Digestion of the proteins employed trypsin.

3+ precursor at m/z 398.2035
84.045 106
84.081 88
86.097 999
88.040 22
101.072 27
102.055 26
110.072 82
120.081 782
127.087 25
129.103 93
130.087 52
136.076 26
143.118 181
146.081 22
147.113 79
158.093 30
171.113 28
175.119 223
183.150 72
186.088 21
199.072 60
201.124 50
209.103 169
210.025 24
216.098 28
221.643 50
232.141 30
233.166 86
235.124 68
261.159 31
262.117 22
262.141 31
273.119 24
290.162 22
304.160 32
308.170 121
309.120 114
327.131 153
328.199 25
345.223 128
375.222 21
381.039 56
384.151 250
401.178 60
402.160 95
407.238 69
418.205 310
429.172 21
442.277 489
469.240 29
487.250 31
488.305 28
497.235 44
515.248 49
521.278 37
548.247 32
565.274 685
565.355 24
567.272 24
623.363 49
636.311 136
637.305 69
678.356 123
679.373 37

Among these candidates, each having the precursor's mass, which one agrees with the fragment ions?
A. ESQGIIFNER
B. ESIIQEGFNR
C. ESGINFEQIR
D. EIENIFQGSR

ESQGIIFNER, candidate A. How many b and y ions does each candidate match? 7 for A, 1 for B, 1 for C and 1 for D.

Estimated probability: 99%
Explained peaks:
- immonium E-H2O, 84.045
- immonium L/I, 86.097
- immonium Q, 101.072
- a1+, 102.055
- immonium F, 120.081
- int GI-CO, 143.118
- y1-NH3+, 158.093
- int GI, 171.113
- y1+, 175.119
- int QG, 186.088
- b2-H2O+, 199.072
- int SQ, 216.098
- int IF-CO, 233.166
- int IF, 261.159
- int FN, 262.117
- int SQG, 273.119
- y2+, 304.160
- b3-H2O+, 327.131
- b4-H2O+, 384.151
- y3-NH3+, 401.178
- b4+, 402.160
- y3+, 418.205
- a5+, 487.250
- b5-H2O+, 497.235
- b5+, 515.248
- y4-NH3+, 548.247
- y4+, 565.274
- y5+, 678.356
Probably co-isolated: HAVVNDLPLGR, 3+, precursor 397.56. Ions: b2+ 209.103, y2+ 232.141, b3+ 308.170, y3+ 345.223, b4+ 407.238, y4+ 442.277, b6+ 636.311